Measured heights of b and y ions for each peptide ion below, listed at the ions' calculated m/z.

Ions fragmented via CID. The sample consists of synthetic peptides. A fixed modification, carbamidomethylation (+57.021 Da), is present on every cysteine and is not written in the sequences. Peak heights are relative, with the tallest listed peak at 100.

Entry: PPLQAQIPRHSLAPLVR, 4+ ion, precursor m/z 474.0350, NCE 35
175.119 <2.7> "y(1)"
194.139 <0.1> "y(3) 2+"
195.113 <0.2> "b(2)"
242.666 <56.2> "y(4) 2+"
274.187 <8.4> "y(2)"
278.184 <9.6> "y(5) 2+"
298.184 <0.1> "y(8) 3+"
308.197 <0.3> "b(3)"
350.217 <0.2> "y(9) 3+"
378.242 <1.3> "y(7) 2+"
380.221 <2.9> "b(10) 3+"
382.568 <3.4> "y(10) 3+"
387.271 <18.2> "y(3)"
409.232 <18.2> "b(11) 3+"
420.263 <1.3> "y(11) 3+"
436.255 <2.0> "b(4)"
462.949 <3.9> "y(12) 3+"
484.324 <100.0> "y(4)"
486.628 <4.6> "y(13) 3+"
501.298 <1.5> "b(9) 2+"
507.293 <2.2> "b(5)"
529.314 <0.7> "y(14) 3+"
540.651 <1.4> "b(15) 3+"
555.361 <34.7> "y(5)"
567.009 <4.3> "y(15) 3+"
569.828 <21.2> "b(10) 2+"
573.349 <35.8> "y(10) 2+"
573.674 <35.8> "b(16) 3+"
599.360 <20.4> "y(16) 3+"
613.344 <40.5> "b(11) 2+"
629.891 <5.2> "y(11) 2+"
635.351 <11.3> "b(6)"
668.445 <1.7> "y(6)"
669.886 <52.4> "b(12) 2+"
693.920 <1.1> "y(12) 2+"
705.404 <86.1> "b(13) 2+"
729.439 <1.0> "y(13) 2+"
748.435 <1.8> "b(7)"
755.477 <0.3> "y(7)"
810.473 <0.4> "b(15) 2+"
892.536 <0.2> "y(8)"
1001.589 <0.3> "b(9)"
1048.637 <0.1> "y(9)"
1138.648 <0.1> "b(10)"

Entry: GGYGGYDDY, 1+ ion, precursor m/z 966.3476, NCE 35
278.114 <1.7> "b(3)"
297.108 <2.6> "y(2)"
335.135 <2.6> "b(4)"
392.156 <7.6> "b(5)"
412.135 <3.8> "y(3)"
555.220 <36.6> "b(6)"
575.198 <15.3> "y(4)"
632.220 <10.3> "y(5)"
670.247 <48.3> "b(7)"
689.241 <43.7> "y(6)"
785.274 <100.0> "b(8)"
852.305 <49.5> "y(7)"
909.326 <2.4> "y(8)"

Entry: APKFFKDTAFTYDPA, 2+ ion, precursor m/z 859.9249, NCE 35
297.192 <0.7> "b(3)"
302.135 <1.9> "y(3)"
444.261 <1.7> "b(4)"
465.198 <0.9> "y(4)"
468.253 <0.4> "b(8) 2+"
566.246 <1.8> "y(5)"
577.306 <1.4> "b(10) 2+"
591.329 <2.8> "b(5)"
627.830 <3.1> "b(11) 2+"
638.298 <0.8> "y(11) 2+"
709.361 <8.1> "b(12) 2+"
711.832 <1.1> "y(12) 2+"
713.314 <3.0> "y(6)"
719.424 <3.6> "b(6)"
766.875 <100.0> "b(13) 2+"
775.880 <4.6> "y(13) 2+"
784.351 <2.1> "y(7)"
815.401 <18.2> "b(14) 2+"
824.406 <3.9> "y(14) 2+"
834.451 <3.9> "b(7)"
885.399 <1.0> "y(8)"
935.499 <2.6> "b(8)"
1000.426 <0.6> "y(9)"
1006.536 <3.9> "b(9)"
1128.521 <1.6> "y(10)"
1153.604 <10.8> "b(10)"
1254.652 <3.1> "b(11)"
1275.589 <1.7> "y(11)"
1417.715 <4.0> "b(12)"
1422.658 <1.7> "y(12)"
1532.742 <19.4> "b(13)"
1550.753 <0.3> "y(13)"

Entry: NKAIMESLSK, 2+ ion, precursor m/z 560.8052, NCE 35
234.145 <4.5> "y(2)"
243.145 <17.4> "b(2)"
282.155 <3.4> "y(5) 2+"
314.182 <18.2> "b(3)"
344.178 <1.2> "b(6) 2+"
347.229 <3.6> "y(3)"
404.218 <12.0> "y(7) 2+"
427.266 <20.7> "b(4)"
434.261 <20.8> "y(4)"
439.736 <4.0> "y(8) 2+"
444.236 <8.2> "b(8) 2+"
487.752 <4.7> "b(9) 2+"
503.784 <27.8> "y(9) 2+"
687.349 <8.1> "b(6)"
694.344 <33.6> "y(6)"
774.381 <3.6> "b(7)"
807.428 <73.8> "y(7)"
878.465 <100.0> "y(8)"
887.466 <5.0> "b(8)"
974.498 <9.7> "b(9)"
1006.560 <4.1> "y(9)"

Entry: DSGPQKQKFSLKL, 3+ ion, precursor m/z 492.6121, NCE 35
187.144 <0.3> "y(3) 2+"
203.066 <4.2> "b(2)"
260.088 <4.4> "b(3)"
260.197 <4.4> "y(2)"
304.194 <3.2> "y(5) 2+"
307.151 <0.4> "b(6) 2+"
357.140 <1.3> "b(4)"
368.242 <4.9> "y(6) 2+"
371.180 <1.1> "b(7) 2+"
373.281 <2.5> "y(3)"
432.271 <2.5> "y(7) 2+"
435.227 <3.6> "b(8) 2+"
460.313 <13.8> "y(4)"
485.199 <0.7> "b(5)"
496.319 <1.2> "y(8) 2+"
508.762 <8.4> "b(9) 2+"
552.278 <4.1> "b(10) 2+"
560.348 <1.9> "y(9) 2+"
607.381 <22.4> "y(5)"
608.820 <33.6> "b(11) 2+"
608.874 <33.6> "y(10) 2+"
613.294 <4.4> "b(6)"
637.385 <27.3> "y(11) 2+"
672.867 <100.0> "b(12) 2+"
680.901 <3.4> "y(12) 2+"
735.476 <2.6> "y(6)"
741.353 <9.1> "b(7)"
863.535 <0.7> "y(7)"
869.448 <2.6> "b(8)"
991.630 <0.4> "y(8)"
1016.516 <0.8> "b(9)"
1103.548 <0.7> "b(10)"
1119.688 <0.1> "y(9)"
1216.632 <1.3> "b(11)"
1216.741 <1.3> "y(10)"

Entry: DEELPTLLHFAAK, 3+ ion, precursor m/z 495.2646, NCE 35
147.113 <0.2> "y(1)"
218.150 <1.3> "y(2)"
245.077 <17.4> "b(2)"
287.161 <0.4> "y(5) 2+"
289.187 <0.4> "y(3)"
343.703 <0.7> "y(6) 2+"
374.119 <9.7> "b(3)"
400.245 <0.8> "y(7) 2+"
436.255 <1.5> "y(4)"
487.203 <6.0> "b(4)"
499.295 <4.4> "y(9) 2+"
524.769 <0.1> "b(9) 2+"
555.837 <18.3> "y(10) 2+"
573.314 <3.2> "y(5)"
584.256 <0.1> "b(5)"
598.303 <0.1> "b(10) 2+"
620.358 <100.0> "y(11) 2+"
633.822 <0.2> "b(11) 2+"
669.340 <0.3> "b(12) 2+"
684.880 <0.7> "y(12) 2+"
685.304 <0.7> "b(6)"
686.398 <2.8> "y(6)"
798.388 <0.3> "b(7)"
799.482 <2.3> "y(7)"
900.530 <1.1> "y(8)"
911.472 <0.4> "b(8)"
997.583 <0.8> "y(9)"
1048.531 <0.1> "b(9)"

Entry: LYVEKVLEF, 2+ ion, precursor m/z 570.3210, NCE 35
166.086 <4.4> "y(1)"
277.155 <54.2> "b(2)"
295.129 <5.4> "y(2)"
317.184 <0.1> "b(5) 2+"
318.192 <0.2> "y(5) 2+"
376.223 <10.1> "b(3)"
382.713 <0.1> "y(6) 2+"
408.213 <2.9> "y(3)"
423.260 <0.8> "b(7) 2+"
432.247 <8.2> "y(7) 2+"
487.781 <10.2> "b(8) 2+"
505.266 <5.9> "b(4)"
507.281 <2.6> "y(4)"
513.779 <4.3> "y(8) 2+"
633.361 <2.4> "b(5)"
635.376 <10.3> "y(5)"
732.429 <6.6> "b(6)"
764.419 <31.4> "y(6)"
845.513 <28.7> "b(7)"
863.487 <100.0> "y(7)"
974.556 <28.3> "b(8)"
1026.551 <3.6> "y(8)"

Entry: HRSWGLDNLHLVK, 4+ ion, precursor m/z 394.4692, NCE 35
147.113 <16.0> "y(1)"
166.113 <0.8> "y(4) 3+"
180.136 <5.2> "y(3) 2+"
191.103 <1.4> "b(3) 2+"
241.822 <0.7> "y(6) 3+"
246.181 <8.1> "y(2)"
246.466 <8.1> "b(6) 3+"
248.666 <14.8> "y(4) 2+"
280.164 <1.0> "y(7) 3+"
284.143 <4.0> "b(4) 2+"
294.167 <3.1> "b(2)"
305.208 <7.0> "y(5) 2+"
312.654 <4.9> "b(5) 2+"
317.859 <0.6> "y(8) 3+"
336.866 <1.6> "y(9) 3+"
359.265 <27.2> "y(3)"
360.518 <7.8> "b(9) 3+"
362.229 <18.3> "y(6) 2+"
369.196 <7.4> "b(6) 2+"
381.199 <4.5> "b(3)"
398.893 <0.5> "y(10) 3+"
406.204 <61.4> "b(10) 3+"
419.743 <3.3> "y(7) 2+"
426.709 <46.0> "b(7) 2+"
427.903 <7.0> "y(11) 3+"
443.899 <50.4> "b(11) 3+"
476.285 <2.6> "y(8) 2+"
476.921 <20.4> "b(12) 3+"
479.937 <5.8> "y(12) 3+"
483.731 <100.0> "b(8) 2+"
496.324 <25.8> "y(4)"
504.795 <8.6> "y(9) 2+"
540.273 <47.0> "b(9) 2+"
567.279 <1.8> "b(4)"
608.802 <44.9> "b(10) 2+"
609.408 <44.9> "y(5)"
624.300 <2.8> "b(5)"
641.351 <1.0> "y(11) 2+"
665.344 <7.2> "b(11) 2+"
714.878 <0.3> "b(12) 2+"
719.402 <0.1> "y(12) 2+"
723.451 <0.9> "y(6)"
737.384 <1.2> "b(6)"
838.478 <0.7> "y(7)"
852.411 <1.2> "b(7)"
951.562 <0.1> "y(8)"
966.454 <1.8> "b(8)"
1008.584 <0.2> "y(9)"
1079.538 <0.6> "b(9)"

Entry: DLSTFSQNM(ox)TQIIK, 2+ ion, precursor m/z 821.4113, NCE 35
229.118 <0.2> "b(2)"
260.197 <10.0> "y(2)"
316.150 <2.9> "b(3)"
373.281 <19.5> "y(3)"
417.198 <3.3> "b(4)"
432.236 <0.3> "y(7) 2+"
496.266 <1.9> "y(8) 2+"
501.340 <13.8> "y(4)"
539.782 <7.4> "y(9) 2+"
564.266 <15.4> "b(5)"
602.387 <22.4> "y(5)"
613.316 <11.5> "y(10) 2+"
651.298 <7.4> "b(6)"
663.840 <28.8> "y(11) 2+"
707.356 <61.3> "y(12) 2+"
749.423 <14.9> "y(6)"
763.898 <3.6> "y(13) 2+"
779.357 <10.2> "b(7)"
863.466 <44.4> "y(7)"
893.400 <4.4> "b(8)"
991.524 <25.2> "y(8)"
1040.435 <10.6> "b(9)"
1078.556 <100.0> "y(9)"
1141.483 <4.0> "b(10)"
1225.625 <28.2> "y(10)"
1269.542 <12.4> "b(11)"
1326.672 <5.3> "y(11)"
1382.626 <22.3> "b(12)"
1413.704 <2.0> "y(12)"
1495.710 <31.2> "b(13)"

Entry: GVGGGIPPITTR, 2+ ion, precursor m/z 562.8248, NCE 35
175.119 <0.1> "y(1)"
214.119 <0.2> "b(3)"
271.140 <0.4> "b(4)"
276.167 <0.3> "y(2)"
328.162 <1.1> "b(5)"
342.706 <2.0> "y(6) 2+"
377.214 <2.6> "y(3)"
399.248 <0.3> "y(7) 2+"
427.758 <0.3> "y(8) 2+"
441.246 <50.6> "b(6)"
456.269 <0.2> "y(9) 2+"
484.780 <2.8> "y(10) 2+"
490.298 <0.1> "y(4)"
534.314 <0.1> "y(11) 2+"
538.298 <0.6> "b(7)"
587.351 <0.6> "y(5)"
684.404 <100.0> "y(6)"
748.435 <2.0> "b(9)"
797.488 <1.7> "y(7)"
849.483 <0.3> "b(10)"
854.509 <1.3> "y(8)"
911.531 <0.4> "y(9)"
950.531 <0.3> "b(11)"
968.552 <1.1> "y(10)"

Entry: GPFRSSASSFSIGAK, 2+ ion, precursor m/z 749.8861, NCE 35
218.150 <1.5> "y(2)"
275.171 <28.7> "y(3)"
302.150 <3.1> "b(3)"
352.180 <1.4> "b(7) 2+"
355.198 <1.1> "y(7) 2+"
388.255 <18.9> "y(4)"
434.232 <2.4> "y(9) 2+"
439.212 <2.3> "b(9) 2+"
458.251 <11.3> "b(4)"
475.287 <16.1> "y(5)"
477.748 <6.4> "y(10) 2+"
521.264 <2.9> "y(11) 2+"
545.283 <6.1> "b(5)"
556.262 <7.6> "b(11) 2+"
599.315 <28.2> "y(12) 2+"
622.356 <16.9> "y(6)"
632.315 <13.9> "b(6)"
641.315 <12.3> "b(13) 2+"
672.849 <23.1> "y(13) 2+"
676.833 <14.3> "b(14) 2+"
703.352 <21.2> "b(7)"
709.388 <16.2> "y(7)"
721.375 <100.0> "y(14) 2+"
790.384 <11.4> "b(8)"
796.420 <11.5> "y(8)"
867.457 <7.6> "y(9)"
877.416 <16.6> "b(9)"
954.489 <16.2> "y(10)"
1024.485 <27.0> "b(10)"
1041.521 <23.8> "y(11)"
1111.517 <29.2> "b(11)"
1197.622 <19.2> "y(12)"
1224.601 <42.7> "b(12)"
1281.622 <20.1> "b(13)"
1344.691 <0.9> "y(13)"
1352.659 <36.2> "b(14)"